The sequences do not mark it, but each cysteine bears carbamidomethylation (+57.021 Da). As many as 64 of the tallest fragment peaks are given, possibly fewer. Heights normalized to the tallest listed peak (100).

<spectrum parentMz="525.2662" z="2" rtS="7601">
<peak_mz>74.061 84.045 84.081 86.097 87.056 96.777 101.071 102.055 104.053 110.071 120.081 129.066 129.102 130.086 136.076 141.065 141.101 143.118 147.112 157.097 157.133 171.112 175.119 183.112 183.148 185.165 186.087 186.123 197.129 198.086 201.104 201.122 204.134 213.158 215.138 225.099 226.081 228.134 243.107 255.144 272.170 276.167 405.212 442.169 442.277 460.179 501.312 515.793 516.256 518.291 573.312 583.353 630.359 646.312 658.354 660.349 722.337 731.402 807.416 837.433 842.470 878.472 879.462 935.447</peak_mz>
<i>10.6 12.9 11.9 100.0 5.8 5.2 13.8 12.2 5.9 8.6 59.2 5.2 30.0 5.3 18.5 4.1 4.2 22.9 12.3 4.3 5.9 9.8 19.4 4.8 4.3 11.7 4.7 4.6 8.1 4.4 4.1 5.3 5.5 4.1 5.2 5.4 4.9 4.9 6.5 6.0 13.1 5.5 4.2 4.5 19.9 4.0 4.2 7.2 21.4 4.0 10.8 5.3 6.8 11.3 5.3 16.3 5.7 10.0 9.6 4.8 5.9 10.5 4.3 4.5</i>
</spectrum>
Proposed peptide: QNFSMGLPR
Chance of being right: 0.99
Formula: C45H72N14O13S | Precursor error: +5.2 ppm | Intensity explained: 54% | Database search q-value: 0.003 | Neutral mass: 1048.518 Da | Termini: one end was not made by the enzyme | Order not fixed by the main ion series: Q1-N2, G6-L7
Explained peaks: 84.045 imm Q-17, 86.097 imm L/I, 87.056 imm N, 101.071 a1, 104.053 imm M, 120.081 imm F, 143.118 int(GL-28), 171.112 int(GL), 175.119 y1, 225.099 b2-18, 226.081 b2-17, 243.107 b2, 255.144 y2-17, 272.170 y2, 442.277 y4, 460.179 b4-17, 516.256 precursor-18(2+), 573.312 y5, 660.349 y6, 807.416 y7

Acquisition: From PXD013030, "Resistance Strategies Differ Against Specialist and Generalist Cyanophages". Sample details: organism: Synechococcus; treatment: cyanophage infection. Protein digestion was performed with trypsin. MS instrument: Q Exactive | fragmentation: HCD.